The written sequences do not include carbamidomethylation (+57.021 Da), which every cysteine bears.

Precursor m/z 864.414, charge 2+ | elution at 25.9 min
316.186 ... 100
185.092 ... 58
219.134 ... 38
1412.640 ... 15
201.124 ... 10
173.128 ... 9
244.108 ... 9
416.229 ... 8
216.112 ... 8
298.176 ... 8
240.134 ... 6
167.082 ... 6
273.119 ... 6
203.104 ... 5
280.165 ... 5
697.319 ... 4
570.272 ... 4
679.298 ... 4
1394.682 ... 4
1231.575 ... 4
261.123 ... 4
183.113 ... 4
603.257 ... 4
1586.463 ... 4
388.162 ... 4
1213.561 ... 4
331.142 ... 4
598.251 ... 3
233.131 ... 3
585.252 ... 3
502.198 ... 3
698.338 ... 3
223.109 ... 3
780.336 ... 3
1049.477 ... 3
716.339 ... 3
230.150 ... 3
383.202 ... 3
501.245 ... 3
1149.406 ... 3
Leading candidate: ISGWGNTKSSGSSYPSL
Match probability: 0.90
Close rivals: none in contention
Mods: none
Elemental formula: C75H114N20O27
Intensity explained: 81%
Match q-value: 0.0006
Protein match: Trypsin (P00761)
Observed mass: 1726.813 Da
Order not shown by the fragments: I1-S2, G3-G5, N6-T7, K8-Y14, S16-L17
Peak assignments: [(167.082, "int. PS-H2O"), (173.128, "a2"), (183.113, "b2-H2O"), (185.092, "int. PS"), (201.124, "b2"), (216.112, "int. GW-CO"), (219.134, "y2"), (230.150, "a3"), (233.131, "int. YP-CO"), (240.134, "b3-H2O"), (244.108, "int. GW"), (261.123, "int. YP"), (273.119, "int. GNT"), (298.176, "y3-H2O"), (316.186, "y3"), (331.142, "int. SGW"), (388.162, "int. SGWG"), (501.245, "b5"), (716.339, "b7"), (1231.575, "b13-H2O"), (1412.640, "b14")]

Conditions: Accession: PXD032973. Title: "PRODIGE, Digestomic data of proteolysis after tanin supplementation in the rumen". Sample: Medicago x varia. The study examines how tannin supplementation affects the fate of dietary alfalfa protein along the ruminant digestive tract, using a dynamic in vitro digester under controlled conditions. Peptides and proteins released during digestion were identified by high-resolution LC-MS/MS with label-free quantitation. No digest: the peptides were measured without adding a protease.